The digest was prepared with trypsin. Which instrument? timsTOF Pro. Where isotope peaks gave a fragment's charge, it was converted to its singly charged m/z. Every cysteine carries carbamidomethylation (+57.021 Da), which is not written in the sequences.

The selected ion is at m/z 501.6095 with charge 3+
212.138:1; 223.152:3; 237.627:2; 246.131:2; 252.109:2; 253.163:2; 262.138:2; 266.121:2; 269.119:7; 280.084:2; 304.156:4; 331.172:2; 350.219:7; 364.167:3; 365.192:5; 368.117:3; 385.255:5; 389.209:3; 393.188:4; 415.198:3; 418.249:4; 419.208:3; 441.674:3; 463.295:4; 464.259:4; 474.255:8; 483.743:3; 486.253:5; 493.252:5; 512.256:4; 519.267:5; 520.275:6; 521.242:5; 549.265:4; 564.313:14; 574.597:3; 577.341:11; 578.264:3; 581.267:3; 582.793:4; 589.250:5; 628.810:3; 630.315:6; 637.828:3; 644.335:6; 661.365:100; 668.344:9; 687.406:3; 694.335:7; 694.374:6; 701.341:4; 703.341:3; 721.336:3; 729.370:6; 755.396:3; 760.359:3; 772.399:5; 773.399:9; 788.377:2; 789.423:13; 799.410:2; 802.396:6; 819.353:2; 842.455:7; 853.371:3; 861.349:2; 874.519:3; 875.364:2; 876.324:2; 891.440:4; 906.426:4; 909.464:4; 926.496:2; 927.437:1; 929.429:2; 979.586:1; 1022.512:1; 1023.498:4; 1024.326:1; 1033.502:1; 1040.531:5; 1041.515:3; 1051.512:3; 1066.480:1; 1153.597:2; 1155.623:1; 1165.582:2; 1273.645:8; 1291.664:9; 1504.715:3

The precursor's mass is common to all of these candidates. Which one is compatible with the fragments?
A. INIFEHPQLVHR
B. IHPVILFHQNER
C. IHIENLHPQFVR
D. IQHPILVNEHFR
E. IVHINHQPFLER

It's E: IVHINHQPFLER. b and y ion matches: 0 for A, 2 for B, 0 for C, 0 for D and 11 for E.

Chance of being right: 99%
Assigned peaks:
mz,ion
223.152,b4-H2O 2+
252.109,int. NH
304.156,y2
350.219,b3
365.192,int. HIN
463.295,b4
464.259,int. VHIN
493.252,int. INHQ
512.256,y8-NH3 2+
564.313,y4
577.341,b5
644.335,y5-NH3
661.365,y5
772.399,y6-NH3
789.423,y6
842.455,b7
909.464,y7-NH3
926.496,y7
1022.512,y8-H2O
1023.498,y8-NH3
1040.531,y8
1153.597,y9
1273.645,y10-NH3